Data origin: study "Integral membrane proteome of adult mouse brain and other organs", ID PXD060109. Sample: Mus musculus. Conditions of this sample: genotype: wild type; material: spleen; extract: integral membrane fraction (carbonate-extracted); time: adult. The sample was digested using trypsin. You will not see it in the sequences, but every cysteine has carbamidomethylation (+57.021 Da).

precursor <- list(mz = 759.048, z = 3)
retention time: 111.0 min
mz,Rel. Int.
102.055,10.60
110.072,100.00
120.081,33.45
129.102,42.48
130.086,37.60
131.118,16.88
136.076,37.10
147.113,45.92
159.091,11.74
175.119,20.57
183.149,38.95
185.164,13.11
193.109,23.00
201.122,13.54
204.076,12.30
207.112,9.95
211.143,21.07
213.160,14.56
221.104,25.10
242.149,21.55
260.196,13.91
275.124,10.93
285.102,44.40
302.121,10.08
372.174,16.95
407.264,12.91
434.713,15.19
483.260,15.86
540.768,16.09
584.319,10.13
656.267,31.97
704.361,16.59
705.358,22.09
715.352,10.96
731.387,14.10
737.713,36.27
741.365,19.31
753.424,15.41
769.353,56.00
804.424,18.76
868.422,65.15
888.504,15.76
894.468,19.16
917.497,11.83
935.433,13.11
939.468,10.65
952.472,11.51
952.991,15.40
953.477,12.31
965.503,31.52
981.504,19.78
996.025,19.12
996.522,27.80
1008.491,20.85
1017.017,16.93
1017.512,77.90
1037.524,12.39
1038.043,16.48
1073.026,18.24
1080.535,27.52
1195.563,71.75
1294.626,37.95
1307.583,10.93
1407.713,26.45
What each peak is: 102.055: immonium E, 110.072: immonium H, 120.081: immonium F, 129.102: y(1)-H2O, 130.086: y(1)-NH3, 147.113: y(1), 185.164: IV-CO internal, 213.160: IV internal, 221.104: b(2)-CH4SO, 260.196: y(2), 285.102: b(2), 372.174: IEE internal, 407.264: y(3), 434.713: b(7) 2+, 483.260: y(8) 2+, 540.768: y(9) 2+, 656.267: b(5), 704.361: y(12) 2+, 705.358: b(6)-CH4SO, 737.713: prec-CH4SO 3+, 741.365: a(6), 769.353: b(6), 804.424: b(7)-CH4SO, 868.422: b(7), 894.468: y(7), 939.468: y(16) 2+, 965.503: y(8), 981.504: b(8), 996.025: y(17) 2+, 996.522: y(17) 2+ 13C, 1080.535: y(9), 1195.563: y(10), 1294.626: y(11), 1407.713: y(12)
Proposed sequence: HM[Oxidation]IEEIVLVDDASERDFLK, probability 99%
PTMs: oxidation on M2
Elemental formula: C99H159N25O34S
Calculated mass: 2274.1202 Da
Matched intensity: 65%
Taxon: Mus musculus
Precursor neutral mass: 2274.122 Da